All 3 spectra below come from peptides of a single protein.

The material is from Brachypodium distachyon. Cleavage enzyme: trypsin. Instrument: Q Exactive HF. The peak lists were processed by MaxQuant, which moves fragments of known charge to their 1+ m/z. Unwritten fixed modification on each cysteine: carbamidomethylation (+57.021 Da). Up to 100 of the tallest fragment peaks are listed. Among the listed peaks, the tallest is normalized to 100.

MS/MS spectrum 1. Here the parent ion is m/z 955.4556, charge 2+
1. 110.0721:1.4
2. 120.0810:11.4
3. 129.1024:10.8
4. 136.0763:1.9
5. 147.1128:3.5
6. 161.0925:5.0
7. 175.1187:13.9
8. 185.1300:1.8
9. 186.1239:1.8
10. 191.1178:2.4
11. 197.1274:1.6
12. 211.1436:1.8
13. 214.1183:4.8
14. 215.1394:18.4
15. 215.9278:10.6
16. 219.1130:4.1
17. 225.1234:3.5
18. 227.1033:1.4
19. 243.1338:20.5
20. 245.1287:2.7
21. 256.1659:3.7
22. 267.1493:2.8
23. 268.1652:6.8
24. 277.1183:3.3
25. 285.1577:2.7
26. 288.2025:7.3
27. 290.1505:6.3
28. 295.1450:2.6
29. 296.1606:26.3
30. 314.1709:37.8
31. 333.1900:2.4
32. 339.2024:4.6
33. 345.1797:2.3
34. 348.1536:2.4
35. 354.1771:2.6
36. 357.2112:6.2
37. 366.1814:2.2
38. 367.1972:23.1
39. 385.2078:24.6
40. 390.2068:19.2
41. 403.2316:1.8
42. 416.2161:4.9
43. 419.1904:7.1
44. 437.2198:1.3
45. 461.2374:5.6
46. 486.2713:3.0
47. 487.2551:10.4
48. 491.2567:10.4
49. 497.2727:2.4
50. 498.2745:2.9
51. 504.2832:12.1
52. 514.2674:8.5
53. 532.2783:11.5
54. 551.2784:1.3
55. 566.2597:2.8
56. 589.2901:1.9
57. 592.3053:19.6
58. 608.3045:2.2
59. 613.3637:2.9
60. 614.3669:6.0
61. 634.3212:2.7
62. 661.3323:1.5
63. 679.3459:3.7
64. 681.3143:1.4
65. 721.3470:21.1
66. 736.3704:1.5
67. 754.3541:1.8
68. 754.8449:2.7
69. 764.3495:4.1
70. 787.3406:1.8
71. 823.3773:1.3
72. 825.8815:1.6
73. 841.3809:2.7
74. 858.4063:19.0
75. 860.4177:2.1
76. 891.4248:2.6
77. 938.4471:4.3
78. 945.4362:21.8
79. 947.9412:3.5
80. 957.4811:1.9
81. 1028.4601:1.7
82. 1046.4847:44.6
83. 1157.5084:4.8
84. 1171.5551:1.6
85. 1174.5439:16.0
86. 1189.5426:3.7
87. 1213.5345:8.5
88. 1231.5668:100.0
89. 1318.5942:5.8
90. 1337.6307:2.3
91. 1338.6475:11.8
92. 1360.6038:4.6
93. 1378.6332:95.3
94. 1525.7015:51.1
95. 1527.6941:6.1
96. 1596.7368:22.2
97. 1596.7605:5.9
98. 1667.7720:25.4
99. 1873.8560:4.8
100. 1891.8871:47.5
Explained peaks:
y1 175.12
y3 333.19
y4 390.21
y5 491.26
y6 592.31
y7 721.35
y8 858.41
y9 945.44
y10 1046.48
y11 1174.54
y12 1231.57
y13 1378.63
y14 1525.70
y15 1596.74
y16 1667.77
b2 243.13
b3 314.17
b4 385.21
b5 532.28
b6 679.35
b7 736.37
b12 1318.59
y8-NH3 841.38
y11-NH3 1157.51
y14-H2O 2+ 754.35
y14-NH3 2+ 754.84
y16-NH3 2+ 825.88
b2-H2O 225.12
b3-H2O 296.16
b4-H2O 367.20
b5-H2O 514.27
b6-H2O 661.33
b11-H2O 1171.56
a2 215.14
a4 357.21
a5 504.28
int(LA) 185.13
int(AF-CO) 191.12
int(AF) 219.11
int(LAA) 256.17
int(FF-CO) 267.15
int(AAF) 290.15
int(FF) 295.15
int(AFF) 366.18
int(LAAF) 403.23
int(AAFF) 437.22
immonium H 110.07
immonium F 120.08
Candidate peptides:
1) ELAAFFGQTSHETTGGTR - 0.99

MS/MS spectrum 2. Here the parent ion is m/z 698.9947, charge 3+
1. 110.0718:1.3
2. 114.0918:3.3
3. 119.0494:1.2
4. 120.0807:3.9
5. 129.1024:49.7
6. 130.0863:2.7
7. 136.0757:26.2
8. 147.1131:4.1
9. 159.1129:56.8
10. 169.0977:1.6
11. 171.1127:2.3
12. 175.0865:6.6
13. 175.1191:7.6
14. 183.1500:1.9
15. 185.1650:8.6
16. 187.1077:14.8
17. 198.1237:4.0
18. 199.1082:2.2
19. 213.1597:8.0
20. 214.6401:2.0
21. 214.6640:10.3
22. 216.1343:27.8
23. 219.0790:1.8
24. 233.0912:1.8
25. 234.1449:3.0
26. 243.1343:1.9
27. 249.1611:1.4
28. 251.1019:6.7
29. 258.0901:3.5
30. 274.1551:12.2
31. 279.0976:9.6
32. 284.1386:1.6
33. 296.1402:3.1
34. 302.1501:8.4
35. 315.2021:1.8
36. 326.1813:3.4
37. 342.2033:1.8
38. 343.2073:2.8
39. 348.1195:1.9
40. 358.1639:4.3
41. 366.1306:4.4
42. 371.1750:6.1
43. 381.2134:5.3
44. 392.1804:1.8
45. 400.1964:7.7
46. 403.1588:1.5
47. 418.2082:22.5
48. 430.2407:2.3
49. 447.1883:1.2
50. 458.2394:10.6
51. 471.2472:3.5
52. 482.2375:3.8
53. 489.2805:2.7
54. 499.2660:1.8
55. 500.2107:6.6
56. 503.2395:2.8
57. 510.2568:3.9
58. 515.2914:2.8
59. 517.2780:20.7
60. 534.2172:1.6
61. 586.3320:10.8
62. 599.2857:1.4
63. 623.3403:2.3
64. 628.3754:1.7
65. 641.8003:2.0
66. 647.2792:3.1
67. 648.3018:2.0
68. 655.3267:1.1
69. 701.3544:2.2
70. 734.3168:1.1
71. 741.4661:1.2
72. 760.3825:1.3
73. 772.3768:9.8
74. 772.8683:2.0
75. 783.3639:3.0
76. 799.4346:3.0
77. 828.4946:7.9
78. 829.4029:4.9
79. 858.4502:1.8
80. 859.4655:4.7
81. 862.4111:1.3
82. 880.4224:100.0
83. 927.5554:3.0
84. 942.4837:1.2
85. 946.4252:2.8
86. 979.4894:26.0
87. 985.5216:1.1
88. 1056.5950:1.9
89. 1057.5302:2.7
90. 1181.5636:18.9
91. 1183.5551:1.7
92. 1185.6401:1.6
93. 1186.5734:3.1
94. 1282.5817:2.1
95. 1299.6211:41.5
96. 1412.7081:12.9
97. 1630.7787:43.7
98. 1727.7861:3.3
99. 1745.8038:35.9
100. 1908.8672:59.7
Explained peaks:
y1 175.12
y3 343.21
y4 503.24
y11 1299.62
y12 1412.71
y13 2+ 772.38
y14 1630.78
y15 1745.80
y16 1908.87
b2 187.11
y3-NH3 326.18
y7-H2O 2+ 400.20
y11-NH3 2+ 641.80
y15-H2O 1727.79
y16-NH3 2+ 946.43
b2-H2O 169.10
b4-H2O 447.19
b5-H2O 534.22
a2 159.11
int(YDS-H2O) 348.12
int(YDS) 366.13
int(LCP) 371.18
immonium Y 136.08
Candidate peptides:
1) SVYDSMLPNRDNSLCPAR - 0.99

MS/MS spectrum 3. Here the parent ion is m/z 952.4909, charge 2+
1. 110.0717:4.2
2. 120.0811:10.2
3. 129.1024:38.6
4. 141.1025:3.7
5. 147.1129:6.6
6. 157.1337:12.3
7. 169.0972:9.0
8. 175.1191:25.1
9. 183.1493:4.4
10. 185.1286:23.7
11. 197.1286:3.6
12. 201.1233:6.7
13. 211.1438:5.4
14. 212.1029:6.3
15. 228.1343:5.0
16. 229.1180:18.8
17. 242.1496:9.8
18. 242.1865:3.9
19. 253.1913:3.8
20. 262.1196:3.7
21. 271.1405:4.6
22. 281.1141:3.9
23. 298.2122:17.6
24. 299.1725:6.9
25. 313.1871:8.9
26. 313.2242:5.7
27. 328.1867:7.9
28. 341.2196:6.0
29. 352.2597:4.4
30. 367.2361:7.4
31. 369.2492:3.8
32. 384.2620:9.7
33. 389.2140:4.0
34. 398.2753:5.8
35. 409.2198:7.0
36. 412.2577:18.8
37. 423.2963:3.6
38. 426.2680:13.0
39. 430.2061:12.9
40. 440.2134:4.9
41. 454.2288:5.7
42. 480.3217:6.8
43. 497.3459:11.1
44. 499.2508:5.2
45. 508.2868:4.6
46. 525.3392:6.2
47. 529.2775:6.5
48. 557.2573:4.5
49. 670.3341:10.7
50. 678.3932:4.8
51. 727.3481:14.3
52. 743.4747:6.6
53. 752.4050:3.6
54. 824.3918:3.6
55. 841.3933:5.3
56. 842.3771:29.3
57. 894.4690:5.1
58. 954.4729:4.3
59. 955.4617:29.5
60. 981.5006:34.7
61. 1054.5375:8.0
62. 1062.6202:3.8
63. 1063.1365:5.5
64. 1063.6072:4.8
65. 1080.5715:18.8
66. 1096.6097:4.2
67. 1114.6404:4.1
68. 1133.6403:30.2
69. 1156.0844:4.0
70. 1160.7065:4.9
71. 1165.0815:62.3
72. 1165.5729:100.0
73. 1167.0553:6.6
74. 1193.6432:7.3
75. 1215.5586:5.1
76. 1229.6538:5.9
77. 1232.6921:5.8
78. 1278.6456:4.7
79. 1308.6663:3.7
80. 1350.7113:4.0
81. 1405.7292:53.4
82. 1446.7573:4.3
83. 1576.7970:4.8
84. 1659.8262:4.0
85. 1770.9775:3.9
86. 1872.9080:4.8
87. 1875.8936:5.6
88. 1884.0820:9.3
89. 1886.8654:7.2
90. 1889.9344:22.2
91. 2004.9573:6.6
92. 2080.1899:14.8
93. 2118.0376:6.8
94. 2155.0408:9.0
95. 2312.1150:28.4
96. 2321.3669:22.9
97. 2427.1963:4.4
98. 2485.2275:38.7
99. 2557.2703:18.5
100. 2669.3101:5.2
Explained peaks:
y1 175.12
y3 409.22
y4 508.29
y6 678.39
y8 894.47
y9 981.50
y10 1080.57
y11 1193.64
y13 1405.73
y15 1576.80
b2 229.12
b3 328.19
b5 499.25
a2 201.12
immonium F 120.08
Candidate peptides:
1) DLVGNPDLVSTDAVVSFR - 0.99

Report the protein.
chitinase (LOC100829018, I1I5T0).

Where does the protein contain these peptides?
SVYDSMLPNRDNSLCPAR (31-48), ELAAFFGQTSHETTGGTR (78-95), DLVGNPDLVSTDAVVSFR (143-160).

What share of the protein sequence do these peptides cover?
Sequence coverage is 21% (54 of 252 residues).